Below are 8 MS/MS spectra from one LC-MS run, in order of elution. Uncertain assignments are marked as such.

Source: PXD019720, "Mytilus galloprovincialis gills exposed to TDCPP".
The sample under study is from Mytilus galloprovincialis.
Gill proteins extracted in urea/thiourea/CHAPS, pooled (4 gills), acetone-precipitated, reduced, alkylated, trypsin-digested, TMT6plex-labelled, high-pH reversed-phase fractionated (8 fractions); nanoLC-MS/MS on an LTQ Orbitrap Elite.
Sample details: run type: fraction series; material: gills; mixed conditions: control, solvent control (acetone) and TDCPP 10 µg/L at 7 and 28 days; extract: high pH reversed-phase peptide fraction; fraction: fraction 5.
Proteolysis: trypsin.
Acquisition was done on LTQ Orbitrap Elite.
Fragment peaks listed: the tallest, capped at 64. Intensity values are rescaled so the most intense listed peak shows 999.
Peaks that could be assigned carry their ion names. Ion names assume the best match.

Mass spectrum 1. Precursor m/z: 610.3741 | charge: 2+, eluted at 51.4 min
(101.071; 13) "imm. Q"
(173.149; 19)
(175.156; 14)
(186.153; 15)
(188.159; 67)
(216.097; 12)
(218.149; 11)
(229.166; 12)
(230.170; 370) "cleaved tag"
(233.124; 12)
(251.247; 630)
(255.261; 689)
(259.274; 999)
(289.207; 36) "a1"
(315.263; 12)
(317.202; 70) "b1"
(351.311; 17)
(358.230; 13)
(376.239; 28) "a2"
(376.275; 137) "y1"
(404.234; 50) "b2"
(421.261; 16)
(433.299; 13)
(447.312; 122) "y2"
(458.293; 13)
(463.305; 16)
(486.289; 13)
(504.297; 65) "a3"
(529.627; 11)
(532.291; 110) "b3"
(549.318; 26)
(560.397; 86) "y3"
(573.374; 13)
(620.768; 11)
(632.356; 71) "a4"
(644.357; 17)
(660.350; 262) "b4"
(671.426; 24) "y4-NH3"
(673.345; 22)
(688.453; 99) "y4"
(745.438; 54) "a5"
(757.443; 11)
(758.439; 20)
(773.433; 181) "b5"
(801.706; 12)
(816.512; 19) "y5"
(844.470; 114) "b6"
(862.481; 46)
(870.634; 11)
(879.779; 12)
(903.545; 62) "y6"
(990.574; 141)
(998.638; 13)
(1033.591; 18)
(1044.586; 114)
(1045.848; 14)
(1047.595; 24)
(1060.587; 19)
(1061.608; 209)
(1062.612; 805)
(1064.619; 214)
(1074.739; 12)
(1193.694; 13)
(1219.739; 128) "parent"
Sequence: [TMT6plex]-SSQQLAK[TMT6plex] - 0.95
Molecular formula: C47[13C]8H96N12[15N]2O16
Bonds covered: 6 of 6
Observed mass: 1218.734 Da

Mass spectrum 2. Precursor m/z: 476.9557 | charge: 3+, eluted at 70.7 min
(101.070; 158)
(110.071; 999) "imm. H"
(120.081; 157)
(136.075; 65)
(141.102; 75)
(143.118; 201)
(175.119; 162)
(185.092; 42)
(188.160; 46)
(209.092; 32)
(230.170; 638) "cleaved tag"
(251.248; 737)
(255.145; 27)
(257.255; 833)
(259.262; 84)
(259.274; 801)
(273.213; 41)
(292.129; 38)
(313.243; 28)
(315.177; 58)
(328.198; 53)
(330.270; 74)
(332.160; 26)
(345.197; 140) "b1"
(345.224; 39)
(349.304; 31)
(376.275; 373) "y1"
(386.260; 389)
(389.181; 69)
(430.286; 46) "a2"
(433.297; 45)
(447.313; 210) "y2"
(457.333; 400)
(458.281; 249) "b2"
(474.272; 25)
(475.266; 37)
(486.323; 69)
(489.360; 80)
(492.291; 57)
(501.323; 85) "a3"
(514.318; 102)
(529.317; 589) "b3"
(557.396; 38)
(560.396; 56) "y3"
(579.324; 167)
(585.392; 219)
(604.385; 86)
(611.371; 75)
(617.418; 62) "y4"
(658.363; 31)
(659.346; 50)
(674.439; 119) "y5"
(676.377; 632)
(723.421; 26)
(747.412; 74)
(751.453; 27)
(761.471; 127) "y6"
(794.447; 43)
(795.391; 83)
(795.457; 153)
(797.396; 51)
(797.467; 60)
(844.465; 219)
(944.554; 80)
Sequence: [TMT6plex]-DLAHSGGLAK[TMT6plex] at M+2 - 0.99
Molecular formula: C57[13C]8H109N15[15N]2O18
Bonds covered: 9 of 9
Observed mass: 1427.845 Da (M+2 peak)

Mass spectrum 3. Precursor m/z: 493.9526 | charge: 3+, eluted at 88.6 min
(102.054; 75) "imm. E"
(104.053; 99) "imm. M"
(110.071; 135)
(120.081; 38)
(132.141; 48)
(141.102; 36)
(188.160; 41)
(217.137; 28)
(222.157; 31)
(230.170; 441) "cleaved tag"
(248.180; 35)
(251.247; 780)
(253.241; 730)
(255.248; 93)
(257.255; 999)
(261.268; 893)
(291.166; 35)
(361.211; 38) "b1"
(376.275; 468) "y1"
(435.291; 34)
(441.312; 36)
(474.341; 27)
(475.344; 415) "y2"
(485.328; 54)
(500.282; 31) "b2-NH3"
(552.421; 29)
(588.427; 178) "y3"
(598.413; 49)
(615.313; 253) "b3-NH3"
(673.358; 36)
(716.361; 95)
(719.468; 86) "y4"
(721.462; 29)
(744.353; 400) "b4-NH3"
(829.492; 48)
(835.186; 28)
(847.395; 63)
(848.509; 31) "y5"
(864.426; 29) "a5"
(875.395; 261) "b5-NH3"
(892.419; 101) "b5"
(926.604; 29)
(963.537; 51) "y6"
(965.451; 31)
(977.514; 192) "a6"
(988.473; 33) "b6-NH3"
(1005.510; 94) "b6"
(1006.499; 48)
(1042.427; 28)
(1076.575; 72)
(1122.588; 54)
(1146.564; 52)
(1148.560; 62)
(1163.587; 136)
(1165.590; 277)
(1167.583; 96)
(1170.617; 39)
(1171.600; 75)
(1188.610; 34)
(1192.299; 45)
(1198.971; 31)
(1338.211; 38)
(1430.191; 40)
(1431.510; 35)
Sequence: [TMT6plex]-MRDEMLVK[TMT6plex] - 0.99
Molecular formula: C58[13C]8H116N14[15N]2O17S2
Bonds covered: 7 of 7
Observed mass: 1478.836 Da
Cleavage: one end was not made by the enzyme

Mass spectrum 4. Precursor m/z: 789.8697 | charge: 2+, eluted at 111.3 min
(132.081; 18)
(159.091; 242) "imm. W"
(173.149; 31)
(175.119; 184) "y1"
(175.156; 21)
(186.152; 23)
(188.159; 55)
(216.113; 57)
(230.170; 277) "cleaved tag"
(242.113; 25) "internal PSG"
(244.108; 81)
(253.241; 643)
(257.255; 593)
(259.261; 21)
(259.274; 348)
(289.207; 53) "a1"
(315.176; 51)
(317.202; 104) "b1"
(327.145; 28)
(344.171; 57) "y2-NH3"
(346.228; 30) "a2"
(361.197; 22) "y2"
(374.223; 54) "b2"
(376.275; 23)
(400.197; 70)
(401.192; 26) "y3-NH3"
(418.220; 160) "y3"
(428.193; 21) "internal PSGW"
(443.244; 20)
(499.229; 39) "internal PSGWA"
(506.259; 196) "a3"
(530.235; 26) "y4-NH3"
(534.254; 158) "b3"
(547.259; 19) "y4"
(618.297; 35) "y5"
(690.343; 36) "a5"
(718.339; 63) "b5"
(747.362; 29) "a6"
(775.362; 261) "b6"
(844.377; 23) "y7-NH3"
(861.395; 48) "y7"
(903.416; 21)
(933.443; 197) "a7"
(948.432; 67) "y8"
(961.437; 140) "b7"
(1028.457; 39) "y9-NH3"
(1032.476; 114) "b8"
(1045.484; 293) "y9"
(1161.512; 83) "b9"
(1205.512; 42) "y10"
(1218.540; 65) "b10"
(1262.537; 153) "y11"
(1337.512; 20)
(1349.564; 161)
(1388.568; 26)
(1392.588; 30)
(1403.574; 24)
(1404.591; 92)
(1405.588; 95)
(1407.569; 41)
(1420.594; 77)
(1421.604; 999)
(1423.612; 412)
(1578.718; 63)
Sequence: [TMT6plex]-SGC[Carbamidomethyl]PSGWAEGWR - 0.75
Observed mass: 1577.725 Da

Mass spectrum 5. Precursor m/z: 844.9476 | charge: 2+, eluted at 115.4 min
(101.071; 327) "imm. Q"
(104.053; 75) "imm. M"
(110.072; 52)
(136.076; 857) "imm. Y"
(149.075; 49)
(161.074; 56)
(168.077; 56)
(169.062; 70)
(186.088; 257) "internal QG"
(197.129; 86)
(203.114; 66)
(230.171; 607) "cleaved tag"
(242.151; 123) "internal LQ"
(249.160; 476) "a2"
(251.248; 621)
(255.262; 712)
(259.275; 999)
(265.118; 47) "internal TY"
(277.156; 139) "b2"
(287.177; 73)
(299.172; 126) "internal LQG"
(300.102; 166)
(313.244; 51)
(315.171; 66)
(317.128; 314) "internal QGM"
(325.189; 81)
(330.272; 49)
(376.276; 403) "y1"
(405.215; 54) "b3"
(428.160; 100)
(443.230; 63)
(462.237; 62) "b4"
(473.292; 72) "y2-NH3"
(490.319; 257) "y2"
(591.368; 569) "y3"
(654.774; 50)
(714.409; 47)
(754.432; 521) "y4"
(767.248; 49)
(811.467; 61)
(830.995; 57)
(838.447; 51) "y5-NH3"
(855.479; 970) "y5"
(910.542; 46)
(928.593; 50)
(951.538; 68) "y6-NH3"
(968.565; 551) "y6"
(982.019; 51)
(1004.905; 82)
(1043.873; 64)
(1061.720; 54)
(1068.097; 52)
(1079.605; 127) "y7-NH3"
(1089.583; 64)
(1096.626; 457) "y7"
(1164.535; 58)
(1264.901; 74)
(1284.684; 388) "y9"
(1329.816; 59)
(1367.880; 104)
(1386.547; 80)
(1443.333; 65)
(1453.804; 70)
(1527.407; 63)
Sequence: YLQGMQLTYTNK[TMT6plex] - 0.99
Molecular formula: C73[13C]4H122N17[15N]O22S
Bonds covered: 10 of 11
Observed mass: 1687.881 Da

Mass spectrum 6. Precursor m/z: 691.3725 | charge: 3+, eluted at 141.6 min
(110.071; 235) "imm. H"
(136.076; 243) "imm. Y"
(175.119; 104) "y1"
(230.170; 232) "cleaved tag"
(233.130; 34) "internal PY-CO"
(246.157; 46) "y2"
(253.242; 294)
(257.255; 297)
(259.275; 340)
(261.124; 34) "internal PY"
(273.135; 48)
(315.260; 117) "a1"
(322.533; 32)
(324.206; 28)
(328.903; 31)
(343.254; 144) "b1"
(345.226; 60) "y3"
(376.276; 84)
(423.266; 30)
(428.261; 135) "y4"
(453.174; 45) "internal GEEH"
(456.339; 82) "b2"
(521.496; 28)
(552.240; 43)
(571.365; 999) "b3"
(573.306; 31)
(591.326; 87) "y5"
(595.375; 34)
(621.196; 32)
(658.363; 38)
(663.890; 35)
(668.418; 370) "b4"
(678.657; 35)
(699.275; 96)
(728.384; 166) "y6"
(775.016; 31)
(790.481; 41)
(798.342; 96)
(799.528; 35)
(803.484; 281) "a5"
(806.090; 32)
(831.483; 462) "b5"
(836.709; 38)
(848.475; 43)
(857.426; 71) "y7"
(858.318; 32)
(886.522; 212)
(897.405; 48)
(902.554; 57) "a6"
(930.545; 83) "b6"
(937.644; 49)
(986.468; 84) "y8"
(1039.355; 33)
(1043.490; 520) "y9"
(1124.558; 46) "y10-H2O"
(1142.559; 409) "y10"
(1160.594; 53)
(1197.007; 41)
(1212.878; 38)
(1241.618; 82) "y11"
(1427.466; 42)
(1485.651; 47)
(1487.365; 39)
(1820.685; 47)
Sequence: [TMT6plex]-ILDPYVVGEEHYT[Dehydrated]VAR - 0.90
Molecular formula: C93[13C]4H147N22[15N]O27
Bonds covered: 15 of 15
Observed mass: 2071.096 Da

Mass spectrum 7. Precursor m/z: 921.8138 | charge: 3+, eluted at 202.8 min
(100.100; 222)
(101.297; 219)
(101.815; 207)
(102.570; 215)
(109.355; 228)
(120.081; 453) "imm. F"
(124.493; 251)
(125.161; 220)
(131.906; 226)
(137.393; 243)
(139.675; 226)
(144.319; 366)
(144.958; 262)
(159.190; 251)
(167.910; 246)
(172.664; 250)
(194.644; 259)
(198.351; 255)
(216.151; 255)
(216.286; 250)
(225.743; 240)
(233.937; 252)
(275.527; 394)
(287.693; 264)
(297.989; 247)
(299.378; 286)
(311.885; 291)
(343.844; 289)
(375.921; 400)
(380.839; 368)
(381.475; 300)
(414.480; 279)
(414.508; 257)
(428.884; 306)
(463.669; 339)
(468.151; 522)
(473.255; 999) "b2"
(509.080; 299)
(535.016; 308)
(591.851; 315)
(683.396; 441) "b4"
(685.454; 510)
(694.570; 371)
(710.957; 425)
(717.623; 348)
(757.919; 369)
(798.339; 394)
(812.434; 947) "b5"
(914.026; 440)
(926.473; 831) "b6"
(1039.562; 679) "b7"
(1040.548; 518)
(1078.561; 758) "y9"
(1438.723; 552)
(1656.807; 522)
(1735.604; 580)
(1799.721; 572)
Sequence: [TMT6plex]-ENPLENLNTAFNVAEQHLDIPR - 0.90
Molecular formula: C118[13C]4H192N33[15N]O39
Bonds covered: 6 of 21
Observed mass: 2762.420 Da
Cleavage: one end was not made by the enzyme

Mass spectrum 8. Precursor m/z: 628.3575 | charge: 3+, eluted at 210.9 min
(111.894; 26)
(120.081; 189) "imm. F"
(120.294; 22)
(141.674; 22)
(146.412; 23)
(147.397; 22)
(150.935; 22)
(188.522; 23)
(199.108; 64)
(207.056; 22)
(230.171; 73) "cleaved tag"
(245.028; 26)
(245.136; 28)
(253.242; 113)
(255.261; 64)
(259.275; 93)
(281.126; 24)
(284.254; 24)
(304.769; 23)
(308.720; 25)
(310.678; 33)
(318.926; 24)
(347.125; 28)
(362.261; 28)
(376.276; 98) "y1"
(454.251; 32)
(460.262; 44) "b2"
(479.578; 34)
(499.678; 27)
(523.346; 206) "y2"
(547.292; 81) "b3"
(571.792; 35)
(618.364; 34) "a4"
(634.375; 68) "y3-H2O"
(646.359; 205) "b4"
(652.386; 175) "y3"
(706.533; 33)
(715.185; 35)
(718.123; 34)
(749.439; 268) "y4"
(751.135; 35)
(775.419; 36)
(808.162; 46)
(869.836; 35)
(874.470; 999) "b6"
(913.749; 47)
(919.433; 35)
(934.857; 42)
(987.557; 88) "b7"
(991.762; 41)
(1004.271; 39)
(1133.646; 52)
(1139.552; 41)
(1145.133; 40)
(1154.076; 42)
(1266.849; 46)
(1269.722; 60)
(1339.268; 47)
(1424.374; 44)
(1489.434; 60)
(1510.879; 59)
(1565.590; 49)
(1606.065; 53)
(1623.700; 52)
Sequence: [TMT6plex]-TESVLDLFPEFK[TMT6plex] - 0.99
Molecular formula: C83[13C]8H141N15[15N]2O25
Bonds covered: 9 of 11
Observed mass: 1882.051 Da
Cleavage: one end was not made by the enzyme